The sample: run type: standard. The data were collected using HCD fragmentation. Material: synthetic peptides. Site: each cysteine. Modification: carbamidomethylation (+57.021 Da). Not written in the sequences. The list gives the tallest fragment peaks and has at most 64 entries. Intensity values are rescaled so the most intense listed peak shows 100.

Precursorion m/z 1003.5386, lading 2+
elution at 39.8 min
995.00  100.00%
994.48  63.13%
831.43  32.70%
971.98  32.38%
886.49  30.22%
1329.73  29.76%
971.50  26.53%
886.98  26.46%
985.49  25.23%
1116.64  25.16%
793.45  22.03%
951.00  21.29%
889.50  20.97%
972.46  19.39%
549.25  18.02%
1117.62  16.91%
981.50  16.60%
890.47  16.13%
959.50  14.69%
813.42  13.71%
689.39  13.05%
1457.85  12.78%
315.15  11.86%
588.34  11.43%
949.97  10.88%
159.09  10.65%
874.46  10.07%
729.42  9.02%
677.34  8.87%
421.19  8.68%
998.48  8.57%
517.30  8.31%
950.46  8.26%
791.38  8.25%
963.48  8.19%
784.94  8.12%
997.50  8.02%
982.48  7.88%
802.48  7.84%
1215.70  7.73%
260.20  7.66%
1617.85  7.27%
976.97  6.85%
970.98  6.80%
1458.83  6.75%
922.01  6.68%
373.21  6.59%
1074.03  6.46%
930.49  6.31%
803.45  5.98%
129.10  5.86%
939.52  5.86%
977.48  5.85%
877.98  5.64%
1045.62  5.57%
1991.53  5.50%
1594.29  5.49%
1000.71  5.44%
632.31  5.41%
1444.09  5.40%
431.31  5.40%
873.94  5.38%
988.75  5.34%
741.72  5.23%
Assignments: 260.20 [y2 +LK], 517.30 [y4 +QE], 588.34 [y5 +A], 689.39 [y6 +T], 802.48 [y7 +L], 889.50 [y8 +S], 1116.64 [y10 +NL], 1215.70 [y11 +V], 1329.73 [y12 +N], 1457.85 [y13 +K], 729.42 [y13^2+], 793.45 [y14^2+ +Q], 886.49 [y15^2+ +W], 922.01 [y16^2+ +A], 421.19 [b3 +YAW], 549.25 [b4 +Q], 677.34 [b5 +K], 791.38 [b6 +N], 890.47 [b7 +V], 1617.85 [b14], 873.94 [b15^2+ +E], 930.49 [b16^2+ +L], 129.10 [y1-H2O], 784.94 [y14-NH3^2+], 877.98 [y15-NH3^2+], 373.21 [int. SLTA], 159.09 [immonium W]
Proposed peptide: YAWQKNVNLSLTAQELK - 99%
Formula: C91H144N24O27 | Calculated mass: 2005.0633 Da | Mass error: -0.3 ppm | Bonds covered: 15 of 16 | Neutral mass: 2005.063 Da